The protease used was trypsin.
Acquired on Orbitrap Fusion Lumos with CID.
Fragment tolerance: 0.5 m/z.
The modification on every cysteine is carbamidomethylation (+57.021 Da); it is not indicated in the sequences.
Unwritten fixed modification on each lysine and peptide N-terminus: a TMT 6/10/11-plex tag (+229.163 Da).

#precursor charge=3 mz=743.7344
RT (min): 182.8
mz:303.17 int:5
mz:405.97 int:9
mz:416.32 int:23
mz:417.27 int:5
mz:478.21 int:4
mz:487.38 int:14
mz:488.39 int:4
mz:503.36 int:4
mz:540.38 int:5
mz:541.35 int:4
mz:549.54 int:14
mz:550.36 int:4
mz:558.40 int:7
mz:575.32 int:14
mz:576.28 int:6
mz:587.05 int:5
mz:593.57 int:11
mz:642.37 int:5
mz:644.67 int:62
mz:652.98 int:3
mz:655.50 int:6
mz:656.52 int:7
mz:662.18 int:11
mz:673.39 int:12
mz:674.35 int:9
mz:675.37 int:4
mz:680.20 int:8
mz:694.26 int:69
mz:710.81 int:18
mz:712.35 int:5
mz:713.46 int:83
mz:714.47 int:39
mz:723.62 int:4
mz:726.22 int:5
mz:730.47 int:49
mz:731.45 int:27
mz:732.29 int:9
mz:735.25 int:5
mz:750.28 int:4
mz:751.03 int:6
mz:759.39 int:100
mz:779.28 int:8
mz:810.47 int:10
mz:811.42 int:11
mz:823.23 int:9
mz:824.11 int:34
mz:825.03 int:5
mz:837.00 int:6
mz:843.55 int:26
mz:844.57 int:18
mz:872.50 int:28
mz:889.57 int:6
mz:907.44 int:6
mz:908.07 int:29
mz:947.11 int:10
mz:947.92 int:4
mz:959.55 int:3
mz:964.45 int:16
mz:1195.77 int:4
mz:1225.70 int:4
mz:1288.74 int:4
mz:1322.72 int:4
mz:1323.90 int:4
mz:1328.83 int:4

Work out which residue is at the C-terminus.
It is arginine (R).

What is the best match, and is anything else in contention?
WPEAPPPPADVLGDAALQR
How sure: almost certain, 99%
Next best: n/a

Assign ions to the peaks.
y2 (303.17), b5^2 (405.97), y3 or b1 (416.32), y4 (487.38), y4 13C (488.39), y5-18 (540.38), y5 (558.40), b9^2 (587.05), b3 (642.37), b10^2 (644.67), y13-18^2 (652.98), y6-18 (655.50), y13^2 (662.18), y6 (673.39), b11^2 (694.26), y14^2 (710.81), y7-18 (712.35), b4 (713.46), b4 13C (714.47), y7 (730.47), y7 13C (731.45), y15^2 (759.39), b13^2 (779.28), b5 (810.47), y8 (843.55), y8 13C (844.57), b6-18 (889.57), b17^2 (964.45), y12 (1225.70), y13 (1322.72)

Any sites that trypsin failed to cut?
None.